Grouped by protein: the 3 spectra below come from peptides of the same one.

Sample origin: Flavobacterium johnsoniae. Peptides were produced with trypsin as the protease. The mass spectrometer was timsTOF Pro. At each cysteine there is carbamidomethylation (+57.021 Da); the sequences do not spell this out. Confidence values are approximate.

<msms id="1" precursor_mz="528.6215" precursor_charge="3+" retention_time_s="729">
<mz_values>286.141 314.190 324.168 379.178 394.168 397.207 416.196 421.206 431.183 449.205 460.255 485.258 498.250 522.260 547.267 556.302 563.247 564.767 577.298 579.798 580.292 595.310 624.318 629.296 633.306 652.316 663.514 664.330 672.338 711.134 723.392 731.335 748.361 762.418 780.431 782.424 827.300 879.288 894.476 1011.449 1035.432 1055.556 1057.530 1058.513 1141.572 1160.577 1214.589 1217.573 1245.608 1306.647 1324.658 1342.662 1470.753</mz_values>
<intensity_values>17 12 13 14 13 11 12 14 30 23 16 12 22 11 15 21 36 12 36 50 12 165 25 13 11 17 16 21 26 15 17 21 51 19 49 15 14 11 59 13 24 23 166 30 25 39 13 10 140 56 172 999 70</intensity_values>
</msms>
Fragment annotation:
int. PST	286.141
y3	397.207
int. PSTY	449.205
y4	498.250
int. PSTYN	563.247
y5-H2O	577.298
y10++	579.798
y5	595.310
y6	723.392
y7-H2O	762.418
y7	780.431
y8	894.476
y9	1057.530
y10-NH3	1141.572
y11	1245.608
y12-H2O	1324.658
y12	1342.662
y13	1470.753
Best hit: IKPSTYNGKPTYSK
Certainty: 99%

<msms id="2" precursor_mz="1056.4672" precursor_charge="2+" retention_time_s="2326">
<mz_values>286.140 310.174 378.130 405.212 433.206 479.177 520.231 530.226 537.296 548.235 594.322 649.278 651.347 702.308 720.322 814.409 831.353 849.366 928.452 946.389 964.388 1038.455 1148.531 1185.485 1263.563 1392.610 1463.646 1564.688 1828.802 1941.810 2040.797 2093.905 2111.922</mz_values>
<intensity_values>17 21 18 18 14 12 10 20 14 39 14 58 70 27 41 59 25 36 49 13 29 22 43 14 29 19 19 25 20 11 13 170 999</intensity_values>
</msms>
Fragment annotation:
b3	286.140
y2	310.174
int. DFD	378.130
a4	405.212
b4	433.206
int. DFDT	479.177
b5-H2O	530.226
y4	537.296
b5	548.235
y5	594.322
b6	649.278
y6	651.347
b7-H2O	702.308
b7	720.322
y7	814.409
b8-H2O	831.353
b8	849.366
y8	928.452
b9-H2O	946.389
b9	964.388
y10	1148.531
y11	1263.563
y12	1392.610
y13	1463.646
y14	1564.688
y17	1941.810
precursor	2111.922
Best hit: GLDFDTAEDGYNYGGNIYK
Certainty: 99%

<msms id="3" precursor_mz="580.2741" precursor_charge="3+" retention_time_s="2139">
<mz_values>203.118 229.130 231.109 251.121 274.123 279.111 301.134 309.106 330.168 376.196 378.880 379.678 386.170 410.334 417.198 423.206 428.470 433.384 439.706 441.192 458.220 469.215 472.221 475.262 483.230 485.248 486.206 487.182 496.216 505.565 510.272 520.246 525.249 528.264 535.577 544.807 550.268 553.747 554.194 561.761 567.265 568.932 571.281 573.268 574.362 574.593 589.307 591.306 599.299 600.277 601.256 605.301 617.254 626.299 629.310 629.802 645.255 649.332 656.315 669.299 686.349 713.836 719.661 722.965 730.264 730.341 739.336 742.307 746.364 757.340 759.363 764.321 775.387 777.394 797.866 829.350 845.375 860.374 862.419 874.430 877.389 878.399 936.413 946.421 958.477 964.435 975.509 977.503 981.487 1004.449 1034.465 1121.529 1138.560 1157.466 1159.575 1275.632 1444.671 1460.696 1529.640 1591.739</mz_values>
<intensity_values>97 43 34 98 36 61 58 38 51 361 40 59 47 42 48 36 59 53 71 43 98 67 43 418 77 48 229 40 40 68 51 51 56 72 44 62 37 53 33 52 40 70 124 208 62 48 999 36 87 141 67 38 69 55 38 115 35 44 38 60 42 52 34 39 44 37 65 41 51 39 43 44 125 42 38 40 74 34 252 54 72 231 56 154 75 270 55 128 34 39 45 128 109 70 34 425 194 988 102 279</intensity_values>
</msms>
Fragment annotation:
y4-H2O++	229.130
a2	251.121
b2	279.111
b5++	301.134
y3	376.196
y6-NH3++	379.678
y7-NH3++	423.206
y4	475.262
int. YLSW	550.268
precursor-NH3+++	574.593
y5	589.307
b5	601.256
y10-H2O++	629.310
y10-NH3++	629.802
b6	764.321
y6	775.387
y7-NH3	845.375
b7-NH3	860.374
y7	862.419
b7	877.389
b8-H2O	946.421
y8-NH3	958.477
b8	964.435
y8	975.509
y9-NH3	1121.529
y9	1138.560
y10	1275.632
y12	1460.696
y13	1591.739
Best hit: FMANHYLSWNVSNR
Certainty: 99%

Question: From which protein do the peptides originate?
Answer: Protein involved in gliding motility RemB (SAMN05444388_101257, A0A1M5G520).

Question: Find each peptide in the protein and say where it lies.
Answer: IKPSTYNGKPTYSK (114-127), FMANHYLSWNVSNR (423-436), GLDFDTAEDGYNYGGNIYK (602-620).

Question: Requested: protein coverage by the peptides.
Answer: Of the 702 residues in the protein, the peptides cover 47, or 7%.